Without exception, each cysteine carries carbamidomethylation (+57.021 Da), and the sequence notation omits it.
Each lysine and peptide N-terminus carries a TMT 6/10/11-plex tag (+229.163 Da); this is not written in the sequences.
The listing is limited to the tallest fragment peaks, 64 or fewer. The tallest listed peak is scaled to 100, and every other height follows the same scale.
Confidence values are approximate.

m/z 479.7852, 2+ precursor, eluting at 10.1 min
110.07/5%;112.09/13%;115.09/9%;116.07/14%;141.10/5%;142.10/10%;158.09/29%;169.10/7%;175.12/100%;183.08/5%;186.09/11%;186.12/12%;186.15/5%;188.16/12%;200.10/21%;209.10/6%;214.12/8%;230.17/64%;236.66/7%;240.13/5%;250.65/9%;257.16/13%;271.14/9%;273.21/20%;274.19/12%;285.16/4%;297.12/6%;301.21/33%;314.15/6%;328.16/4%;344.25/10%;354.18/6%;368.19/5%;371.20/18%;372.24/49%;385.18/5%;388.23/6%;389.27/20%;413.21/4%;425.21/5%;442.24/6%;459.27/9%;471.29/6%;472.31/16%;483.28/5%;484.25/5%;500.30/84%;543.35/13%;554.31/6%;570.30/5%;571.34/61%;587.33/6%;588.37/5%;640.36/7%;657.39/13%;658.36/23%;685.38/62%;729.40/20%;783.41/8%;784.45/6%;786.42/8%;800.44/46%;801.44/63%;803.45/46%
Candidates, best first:
* AAQANVR [very high, 99%]
Calculated monoisotopic mass: 957.5559 Da; Share of listed intensity explained: 68%; Bonds covered: 6 of 6; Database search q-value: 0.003; Species: Homo sapiens; Neutral mass: 957.556 Da; Order not fixed by the main ion series: none
Matched peaks:
  175.12 y1+
  274.19 y2+
  388.23 y3+
  459.27 y4+
  587.33 y5+
  658.36 y6+
  301.21 b1+
  372.24 b2+
  500.30 b3+
  571.34 b4+
  685.38 b5+
  784.45 b6+
  158.09 y1-NH3+
  257.16 y2-NH3+
  371.20 y3-NH3+
  442.24 y4-NH3+
  570.30 y5-NH3+
  483.28 b3-NH3+
  554.31 b4-NH3+
  273.21 a1+
  344.25 a2+
  472.31 a3+
  543.35 a4+
  657.39 a5+
  186.09 AN internal
  186.12 NV-CO internal
  200.10 AQ internal
  214.12 NV internal
  271.14 AQA internal
  285.16 ANV internal
  314.15 QAN internal
  385.18 AQAN internal
  413.21 QANV internal
  112.09 imm R-NH3
  230.17 intact tag

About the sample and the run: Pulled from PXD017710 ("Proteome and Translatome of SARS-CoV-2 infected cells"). The sample was prepared from Homo sapiens. The sample: run type: fraction series; material: cells; fraction: 2. Enzymatic digestion was performed using trypsin. The peptide ions were fragmented by HCD; the mass spectrometer was Q Exactive HF.